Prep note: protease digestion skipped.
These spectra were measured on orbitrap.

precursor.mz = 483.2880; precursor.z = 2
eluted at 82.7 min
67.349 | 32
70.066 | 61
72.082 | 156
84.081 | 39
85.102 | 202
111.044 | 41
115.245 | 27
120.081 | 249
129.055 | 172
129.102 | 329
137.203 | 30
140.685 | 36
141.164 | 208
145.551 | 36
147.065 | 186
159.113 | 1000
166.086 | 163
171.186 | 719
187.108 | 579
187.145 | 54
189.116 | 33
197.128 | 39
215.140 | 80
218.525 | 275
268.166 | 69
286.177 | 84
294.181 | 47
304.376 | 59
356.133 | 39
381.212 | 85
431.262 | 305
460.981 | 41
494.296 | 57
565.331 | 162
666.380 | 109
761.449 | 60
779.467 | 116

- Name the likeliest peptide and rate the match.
  1. SVLTAISKF (99%)

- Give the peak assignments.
  72.082 -> imm. V, 84.081 -> imm. K-17, 120.081 -> imm. F, 159.113 -> a2, 166.086 -> y1, 187.108 -> b2, 187.145 -> LT-28 internal, 197.128 -> LT-18 internal, 215.140 -> LT internal, 268.166 -> LTA-18 internal, 286.177 -> LTA internal, 294.181 -> y2, 381.212 -> y3, 431.262 -> y8-17^2, 494.296 -> y4, 565.331 -> y5, 666.380 -> y6, 761.449 -> y7-18, 779.467 -> y7

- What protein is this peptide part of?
  Mediator of RNA polymerase II transcription subunit 24 (MED24, O75448), residues 77 to 85.

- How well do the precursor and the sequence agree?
  The calculated m/z equals 483.2869; accordingly, the error equals +2.2 ppm.